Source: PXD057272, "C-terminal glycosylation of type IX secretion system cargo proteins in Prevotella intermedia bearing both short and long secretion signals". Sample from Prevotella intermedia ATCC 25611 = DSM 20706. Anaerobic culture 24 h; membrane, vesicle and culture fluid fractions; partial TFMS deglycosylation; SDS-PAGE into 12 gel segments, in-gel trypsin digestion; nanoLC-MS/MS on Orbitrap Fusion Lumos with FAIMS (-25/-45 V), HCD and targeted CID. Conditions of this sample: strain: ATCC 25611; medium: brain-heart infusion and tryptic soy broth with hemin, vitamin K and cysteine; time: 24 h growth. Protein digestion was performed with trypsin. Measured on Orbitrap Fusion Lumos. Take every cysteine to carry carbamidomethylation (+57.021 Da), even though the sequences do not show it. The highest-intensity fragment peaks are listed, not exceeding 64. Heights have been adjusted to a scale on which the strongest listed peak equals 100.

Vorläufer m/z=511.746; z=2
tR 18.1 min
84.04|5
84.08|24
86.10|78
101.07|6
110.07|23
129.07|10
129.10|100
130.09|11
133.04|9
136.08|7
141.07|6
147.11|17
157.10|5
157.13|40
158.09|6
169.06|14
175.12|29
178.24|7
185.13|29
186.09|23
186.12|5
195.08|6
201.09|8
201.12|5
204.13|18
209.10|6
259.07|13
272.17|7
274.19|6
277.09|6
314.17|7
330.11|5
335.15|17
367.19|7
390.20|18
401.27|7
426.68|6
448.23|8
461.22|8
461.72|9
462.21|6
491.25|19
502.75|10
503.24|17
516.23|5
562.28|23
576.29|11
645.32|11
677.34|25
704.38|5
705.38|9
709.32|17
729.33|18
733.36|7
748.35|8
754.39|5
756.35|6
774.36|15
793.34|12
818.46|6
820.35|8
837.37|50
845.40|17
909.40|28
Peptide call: IAEM[+15.9949]ATGEGK (almost certain, 99%)
Formula: C41H71N11O17S
Calculated monoisotopic mass: 1021.4750 Da
Bond coverage: 8 of 9
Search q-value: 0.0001
Precursor neutral mass: 1021.477 Da
Stretches of unproven order: G7-E8
Fragment matches:
84.04,Imm-E-H2O
84.08,Imm-K-NH3
86.10,Imm-L/I
129.10,y(1)-H2O
130.09,y(1)-NH3
147.11,y(1)
157.13,a(2)
185.13,b(2)
186.12,y(2)-H2O
204.13,y(2)
314.17,b(3)
390.20,y(4)
491.25,y(5)
562.28,y(6)
645.32,y(7)-CH4SO
709.32,y(7)
774.36,y(8)-CH4SO
820.35,y(8)-H2O
845.40,y(9)-CH4SO
909.40,y(9)